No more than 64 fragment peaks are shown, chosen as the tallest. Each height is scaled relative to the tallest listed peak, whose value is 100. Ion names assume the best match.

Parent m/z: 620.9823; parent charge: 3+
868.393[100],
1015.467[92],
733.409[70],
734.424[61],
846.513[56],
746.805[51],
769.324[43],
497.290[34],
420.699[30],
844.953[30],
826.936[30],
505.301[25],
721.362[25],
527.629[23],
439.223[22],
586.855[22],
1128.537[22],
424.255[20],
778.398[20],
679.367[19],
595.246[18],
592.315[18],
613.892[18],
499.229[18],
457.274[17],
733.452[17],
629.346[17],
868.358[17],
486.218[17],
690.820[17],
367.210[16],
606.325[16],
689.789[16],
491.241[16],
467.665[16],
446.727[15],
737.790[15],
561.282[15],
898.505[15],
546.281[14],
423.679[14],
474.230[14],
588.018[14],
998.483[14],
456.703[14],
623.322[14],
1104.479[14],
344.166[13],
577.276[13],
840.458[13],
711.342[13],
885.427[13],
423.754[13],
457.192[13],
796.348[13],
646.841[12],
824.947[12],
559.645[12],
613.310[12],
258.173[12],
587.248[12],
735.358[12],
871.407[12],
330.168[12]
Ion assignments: y4 (505.301) | y6 +LD (733.409) | y6++ (367.210) | y7 +I (846.513) | y7++ (423.754) | y8++ +F (497.290) | b7 (769.324) | b8 +V (868.393) | b9 +F (1015.467) | b10 +I (1128.537) | y12-H2O++ (721.362) | y13-H2O++ (778.398) | b9-H2O++ (499.229) | int LDT (330.168)
ID: SSLNHDDVFILDTKEK
How sure: 90%
PTMs: none
Elemental formula: C81H129N21O29
Calculated monoisotopic mass: 1859.9265 Da
Mass error: -0.8 ppm
Backbone bonds with an ion: 5 of 15
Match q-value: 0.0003

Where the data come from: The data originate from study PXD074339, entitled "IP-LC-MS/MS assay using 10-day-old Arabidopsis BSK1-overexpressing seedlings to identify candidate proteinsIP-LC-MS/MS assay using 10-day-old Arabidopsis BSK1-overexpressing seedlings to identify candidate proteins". Sample origin: Arabidopsis thaliana. Digestion: trypsin. The mass spectrometer used was timsTOF Pro, with CID as the fragmentation method.